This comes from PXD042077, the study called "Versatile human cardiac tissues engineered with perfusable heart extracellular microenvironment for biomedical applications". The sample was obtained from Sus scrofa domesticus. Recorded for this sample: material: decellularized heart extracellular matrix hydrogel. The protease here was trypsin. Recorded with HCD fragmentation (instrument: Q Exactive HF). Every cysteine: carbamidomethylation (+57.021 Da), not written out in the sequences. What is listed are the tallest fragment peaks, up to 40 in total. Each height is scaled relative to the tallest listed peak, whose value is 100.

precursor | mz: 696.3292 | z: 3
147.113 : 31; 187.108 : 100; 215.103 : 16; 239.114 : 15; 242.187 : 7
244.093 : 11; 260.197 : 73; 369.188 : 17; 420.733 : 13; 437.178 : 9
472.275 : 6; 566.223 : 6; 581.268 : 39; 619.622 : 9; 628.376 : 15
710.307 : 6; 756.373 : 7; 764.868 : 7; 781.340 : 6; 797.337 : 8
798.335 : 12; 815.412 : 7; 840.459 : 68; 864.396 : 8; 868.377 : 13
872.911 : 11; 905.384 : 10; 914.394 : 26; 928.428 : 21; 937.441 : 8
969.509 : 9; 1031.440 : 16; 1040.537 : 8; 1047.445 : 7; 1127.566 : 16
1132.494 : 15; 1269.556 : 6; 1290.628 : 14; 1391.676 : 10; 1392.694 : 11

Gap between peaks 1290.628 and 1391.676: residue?
The gap comes to 101.048. The residue that fits is threonine (T), residue mass 101.048.

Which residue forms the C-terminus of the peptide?
Lysine, symbol K.

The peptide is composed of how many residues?
The peptide is 18 residues long.

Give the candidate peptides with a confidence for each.
1. DVQDTHTYSAEPDRPDIK (almost certain, 99%)

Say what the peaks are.
147.113 [y1], 187.108 [a2], 215.103 [b2], 239.114 [int(TH)], 242.187 [y2-H2O], 244.093 [int(QD)], 260.197 [y2], 369.188 [int(PDR)], 420.733 [y7(2+)], 472.275 [y4], 581.268 [int(PDRPD)], 628.376 [y5], 756.373 [y13-NH3(2+)], 764.868 [y13(2+)], 797.337 [b7], 815.412 [y14(2+)], 840.459 [y7], 864.396 [y15-NH3(2+)], 872.911 [y15(2+)], 905.384 [b16-H2O(2+)], 914.394 [b16(2+)], 928.428 [y16-NH3(2+)], 969.509 [y8], 1040.537 [y9], 1047.445 [b9], 1127.566 [y10], 1290.628 [y11], 1391.676 [y12]

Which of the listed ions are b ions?
b2, b7, b9 and b16.

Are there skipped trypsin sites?
No missed sites.